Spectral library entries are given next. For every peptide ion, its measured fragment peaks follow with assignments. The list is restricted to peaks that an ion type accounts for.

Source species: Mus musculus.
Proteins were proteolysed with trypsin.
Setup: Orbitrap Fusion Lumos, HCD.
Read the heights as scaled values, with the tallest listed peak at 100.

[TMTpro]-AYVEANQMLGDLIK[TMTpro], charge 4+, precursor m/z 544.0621
102.055 7 Imm-E
104.053 3 Imm-M
243.109 9 internal NQ
305.215 5 cleaved tag
348.256 5 a1
374.149 6 internal NQM
376.253 11 b1
451.320 100 y1
539.315 36 b2
564.406 24 y2
638.384 32 b3
677.489 6 y3
767.425 36 b4
838.460 18 b5
849.538 6 y5
952.505 9 b6
1080.569 7 b7
How sure: firm